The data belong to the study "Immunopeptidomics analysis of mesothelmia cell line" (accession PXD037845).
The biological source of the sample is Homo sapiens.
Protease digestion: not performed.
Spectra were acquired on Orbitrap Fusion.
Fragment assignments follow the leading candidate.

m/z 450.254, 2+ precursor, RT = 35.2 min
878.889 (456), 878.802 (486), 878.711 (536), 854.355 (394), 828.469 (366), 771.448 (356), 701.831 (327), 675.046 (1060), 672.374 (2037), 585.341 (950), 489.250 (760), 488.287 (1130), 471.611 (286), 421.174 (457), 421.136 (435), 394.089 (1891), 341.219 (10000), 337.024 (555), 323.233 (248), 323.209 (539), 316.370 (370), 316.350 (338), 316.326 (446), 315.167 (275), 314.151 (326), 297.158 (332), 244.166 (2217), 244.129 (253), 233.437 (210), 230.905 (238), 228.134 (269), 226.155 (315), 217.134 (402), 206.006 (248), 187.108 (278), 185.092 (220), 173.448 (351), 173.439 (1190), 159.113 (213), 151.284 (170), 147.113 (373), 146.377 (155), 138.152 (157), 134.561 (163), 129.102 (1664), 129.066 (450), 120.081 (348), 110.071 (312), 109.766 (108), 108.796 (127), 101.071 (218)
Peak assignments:
- 147.113: y1
- 244.166: y2
- 341.219: y3
- 488.287: y4
- 585.341: y5
- 672.374: y6
- 771.448: y7
- 828.469: y8
- 129.066: b2
- 228.134: b3
- 315.167: b4
- 129.102: y1-H2O
- 226.155: y2-H2O
- 323.209: y3-H2O
- 297.158: b4-H2O
- 101.071: a2
- 159.113: int VS-CO
- 185.092: int SP
- 187.108: int VS
- 244.129: int GVS
- 120.081: imm. F
Leading candidate: AGVSPFPPK (confidence 99%)
Modified residues: none
Monoisotopic mass: 898.4913 Da
Explained intensity: 63%
Backbone bonds with an ion: 8 of 8
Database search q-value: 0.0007
Taxon: Homo sapiens
Measured neutral mass: 898.493 Da
Order not fixed by the main ion series: none